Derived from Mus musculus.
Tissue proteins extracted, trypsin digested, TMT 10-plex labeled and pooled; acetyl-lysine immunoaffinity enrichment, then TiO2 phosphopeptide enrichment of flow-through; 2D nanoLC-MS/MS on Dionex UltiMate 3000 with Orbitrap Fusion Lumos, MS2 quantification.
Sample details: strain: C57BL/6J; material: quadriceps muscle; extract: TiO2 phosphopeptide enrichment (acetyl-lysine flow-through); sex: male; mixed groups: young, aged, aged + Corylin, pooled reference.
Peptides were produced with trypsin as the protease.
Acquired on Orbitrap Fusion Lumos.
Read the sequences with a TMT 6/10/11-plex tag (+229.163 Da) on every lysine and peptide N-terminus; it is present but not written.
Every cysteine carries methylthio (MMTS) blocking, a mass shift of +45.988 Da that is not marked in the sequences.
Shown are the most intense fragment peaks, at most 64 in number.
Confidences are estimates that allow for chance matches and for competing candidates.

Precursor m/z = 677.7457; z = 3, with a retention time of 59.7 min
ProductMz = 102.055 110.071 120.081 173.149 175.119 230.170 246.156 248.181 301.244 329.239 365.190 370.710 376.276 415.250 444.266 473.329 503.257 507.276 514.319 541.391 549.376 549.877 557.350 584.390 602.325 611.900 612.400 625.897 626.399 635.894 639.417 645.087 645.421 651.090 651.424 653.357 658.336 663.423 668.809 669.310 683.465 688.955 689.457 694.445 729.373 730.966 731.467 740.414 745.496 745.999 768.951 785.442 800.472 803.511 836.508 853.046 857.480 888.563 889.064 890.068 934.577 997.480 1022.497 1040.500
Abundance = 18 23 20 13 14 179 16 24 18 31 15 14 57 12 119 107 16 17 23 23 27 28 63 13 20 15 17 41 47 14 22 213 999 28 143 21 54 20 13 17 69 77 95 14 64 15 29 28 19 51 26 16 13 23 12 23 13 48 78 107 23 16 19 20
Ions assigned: y(1) +K 376.276, y(2) +P 473.329, y(4) +PL 683.465, y(6)++ +GK 549.376, b(1) +V 329.239, b(2) +D 444.266, b(3) +I 557.350, y(9)-H3PO4++ 688.955, y(10)-H3PO4++ 745.496, b(6)-H3PO4 836.508, b(8)-H3PO4++ 625.897, b(10)-H3PO4++ 730.966, a(1) 301.244, precursor-H3PO4+++ 645.087, intact tag 230.170, y(6)++ M+1 549.877, b(8)-H3PO4++ M+1 626.399, y(9)-H3PO4++ M+1 689.457
Proposed peptides:
1. VDIPIS(ph)GKPLPK, confident
PTMs: phosphorylation on S6; Monoisotopic mass: 2030.2150 Da; Precursor mass error: +0.2 ppm; Share of listed intensity explained: 35%; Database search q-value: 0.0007; Precursor neutral mass: 2030.215 Da